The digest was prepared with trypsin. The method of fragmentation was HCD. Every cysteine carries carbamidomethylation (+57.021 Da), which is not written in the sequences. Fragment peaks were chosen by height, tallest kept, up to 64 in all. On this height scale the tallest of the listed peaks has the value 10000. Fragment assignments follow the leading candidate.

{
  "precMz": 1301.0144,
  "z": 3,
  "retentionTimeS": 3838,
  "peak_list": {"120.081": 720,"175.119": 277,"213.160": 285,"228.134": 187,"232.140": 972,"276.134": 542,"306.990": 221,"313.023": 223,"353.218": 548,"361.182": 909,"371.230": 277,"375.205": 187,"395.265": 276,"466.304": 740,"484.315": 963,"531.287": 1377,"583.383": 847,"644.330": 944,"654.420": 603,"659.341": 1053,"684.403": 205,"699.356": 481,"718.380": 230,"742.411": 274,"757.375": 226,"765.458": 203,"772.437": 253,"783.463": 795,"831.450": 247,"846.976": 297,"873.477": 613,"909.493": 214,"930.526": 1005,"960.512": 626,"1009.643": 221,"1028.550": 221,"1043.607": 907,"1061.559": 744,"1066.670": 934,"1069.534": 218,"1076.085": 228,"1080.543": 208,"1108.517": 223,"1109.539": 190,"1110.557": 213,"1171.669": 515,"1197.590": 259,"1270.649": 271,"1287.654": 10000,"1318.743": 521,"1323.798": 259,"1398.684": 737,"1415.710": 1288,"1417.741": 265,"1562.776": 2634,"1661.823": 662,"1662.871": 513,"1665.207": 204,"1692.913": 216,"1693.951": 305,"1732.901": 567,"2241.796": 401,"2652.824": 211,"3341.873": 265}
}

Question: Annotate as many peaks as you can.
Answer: 175.119: y1+, 232.140: y2+, 361.182: y3+, 531.287: y5+, 659.341: y6+, 772.437: y7+, 873.477: y8+, 960.512: y9+, 1061.559: y10+, 1287.654: y12+, 644.330: y12++, 1415.710: y13+, 1562.776: y14+, 1732.901: y16+, 213.160: b2+, 371.230: b4+, 484.315: b5+, 583.383: b6+, 654.420: b7+, 783.463: b8+, 930.526: b9+, 1043.607: b10+, 1171.669: b11+, 1318.743: b12+, 1692.913: b15+, 1398.684: y13-NH3+, 699.356: y13-H2O++, 353.218: b4-H2O+, 466.304: b5-H2O+, 765.458: b8-H2O+, 228.134: int(NL), 276.134: int(QF), 375.205: int(FNL), 120.081: imm(F)

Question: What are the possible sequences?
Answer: LVASLVAEFLQFFNLDFTLAVFQPETSTLQGLEGR (confidence 0.99)

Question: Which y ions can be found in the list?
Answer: y1, y2, y3, y5, y6, y7, y8, y9, y10, y12, y13, y14 and y16.

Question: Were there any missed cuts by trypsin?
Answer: The peptide contains none.

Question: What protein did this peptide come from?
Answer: Centrosomal protein 43 (CEP43, O95684), residues 73 to 107.